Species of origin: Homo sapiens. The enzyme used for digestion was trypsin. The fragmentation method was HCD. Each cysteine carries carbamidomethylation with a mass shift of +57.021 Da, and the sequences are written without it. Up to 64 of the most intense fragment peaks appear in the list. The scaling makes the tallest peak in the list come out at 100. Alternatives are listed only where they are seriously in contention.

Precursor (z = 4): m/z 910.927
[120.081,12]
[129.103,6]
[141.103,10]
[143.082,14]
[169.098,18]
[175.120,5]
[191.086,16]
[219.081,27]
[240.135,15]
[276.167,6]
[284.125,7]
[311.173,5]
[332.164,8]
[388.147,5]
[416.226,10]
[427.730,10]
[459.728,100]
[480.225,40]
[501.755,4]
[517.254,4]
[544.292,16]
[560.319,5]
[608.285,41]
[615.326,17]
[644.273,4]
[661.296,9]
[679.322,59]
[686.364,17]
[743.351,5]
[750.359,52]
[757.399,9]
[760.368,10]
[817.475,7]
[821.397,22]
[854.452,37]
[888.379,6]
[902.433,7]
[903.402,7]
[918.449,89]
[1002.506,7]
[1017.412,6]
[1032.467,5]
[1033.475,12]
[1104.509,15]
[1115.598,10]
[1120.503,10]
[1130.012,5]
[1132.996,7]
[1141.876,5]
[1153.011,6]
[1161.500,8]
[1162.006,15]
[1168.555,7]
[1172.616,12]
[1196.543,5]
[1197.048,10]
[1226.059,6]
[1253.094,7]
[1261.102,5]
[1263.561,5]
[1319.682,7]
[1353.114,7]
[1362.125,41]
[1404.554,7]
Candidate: SMISNQVKNLGFGGGSEENKEEGGASDPAAAQGM(+15.99)TR
Reliability: high
Not ruled out: none found
Calculated monoisotopic mass: 3639.6530 Da
Matched intensity: 88%
Species: Homo sapiens
Observed mass: 3639.679 Da
Order not fixed by the main ion series: S1-M2, S4-Q6, K8-N9, G14-S16, N19-E22, G24-A25, G33-M34
Peak assignments: 175.120 is y1; 276.167 is y2; 480.225 is y4; 608.285 is y5; 679.322 is y6; 750.359 is y7; 821.397 is y8; 918.449 is y9; 459.728 is y9^2; 1033.475 is y10; 1120.503 is y11; 903.402 is y18^2; 1032.467 is y20^2; 1132.996 is y23^2; 1161.500 is y24^2; 1263.561 is y26^2; 219.081 is b2; 332.164 is b3; 661.296 is b6; 760.368 is b7; 1002.506 is b9; 501.755 is b9^2; 1115.598 is b10; 1172.616 is b11; 1319.682 is b12; 1168.555 is b22^2; 1197.048 is b23^2; 1261.102 is b25^2; 1362.125 is b27^2; 416.226 is y4-CH4SO; 615.326 is y6-CH4SO; 686.364 is y7-CH4SO; 757.399 is y8-CH4SO; 854.452 is y9-CH4SO; 427.730 is y9-CH4SO^2; 644.273 is b6-NH3; 743.351 is b7-NH3; 1353.114 is b27-H2O^2; 191.086 is a2; 141.103 is int PA-CO; 143.082 is int AA; 169.098 is int PA; 240.135 is int PAA; 284.125 is int DPA; 311.173 is int PAAA; 120.081 is imm(F); 1162.006 is y24^2+i